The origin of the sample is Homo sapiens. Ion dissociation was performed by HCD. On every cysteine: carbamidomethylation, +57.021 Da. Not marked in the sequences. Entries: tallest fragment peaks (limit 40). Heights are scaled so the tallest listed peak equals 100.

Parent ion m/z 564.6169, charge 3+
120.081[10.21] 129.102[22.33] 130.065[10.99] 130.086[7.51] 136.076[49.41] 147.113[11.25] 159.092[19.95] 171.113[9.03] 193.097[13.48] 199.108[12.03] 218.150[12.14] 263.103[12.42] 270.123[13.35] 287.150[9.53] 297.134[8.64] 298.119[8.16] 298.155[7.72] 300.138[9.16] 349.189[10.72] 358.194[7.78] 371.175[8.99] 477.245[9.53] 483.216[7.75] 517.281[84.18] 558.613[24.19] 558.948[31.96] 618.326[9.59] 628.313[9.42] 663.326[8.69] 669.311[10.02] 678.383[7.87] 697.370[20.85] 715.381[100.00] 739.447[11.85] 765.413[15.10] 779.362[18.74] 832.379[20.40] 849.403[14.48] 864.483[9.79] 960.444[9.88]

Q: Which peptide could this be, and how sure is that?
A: PHTHRGYQPTPAMAK, near certain

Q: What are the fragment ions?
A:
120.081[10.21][unknown] 129.102[22.33][y1-H2O] 130.065[10.99][unknown] 130.086[7.51][y1-NH3] 136.076[49.41][immonium Y] 147.113[11.25][y1] 159.092[19.95][unknown] 171.113[9.03][int PT-CO] 193.097[13.48][unknown] 199.108[12.03][int PT] 218.150[12.14][y2] 263.103[12.42][unknown] 270.123[13.35][unknown] 287.150[9.53][unknown] 297.134[8.64][unknown] 298.119[8.16][unknown] 298.155[7.72][unknown] 300.138[9.16][int PAM] 349.189[10.72][y3] 358.194[7.78][y7 2+] 371.175[8.99][int PAMA] 477.245[9.53][unknown] 483.216[7.75][unknown] 517.281[84.18][y5] 558.613[24.19][parent-H2O 3+] 558.948[31.96][parent-NH3 3+] 618.326[9.59][y6] 628.313[9.42][unknown] 663.326[8.69][b12-H2O 2+] 669.311[10.02][unknown] 678.383[7.87][unknown] 697.370[20.85][y7-H2O] 715.381[100.00][y7] 739.447[11.85][unknown] 765.413[15.10][unknown] 779.362[18.74][unknown] 832.379[20.40][b7-NH3] 849.403[14.48][unknown] 864.483[9.79][unknown] 960.444[9.88][b8-NH3]

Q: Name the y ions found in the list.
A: y1, y2, y3, y5, y6 and y7.

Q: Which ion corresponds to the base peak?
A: The identity of the m/z 715.381 peak is y7: the last 7 residues (PTPAMAK), charge 1+.

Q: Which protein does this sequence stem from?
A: Epidermal growth factor receptor kinase substrate 8-like protein 2 (EPS8L2, Q9H6S3), residues 481 to 495.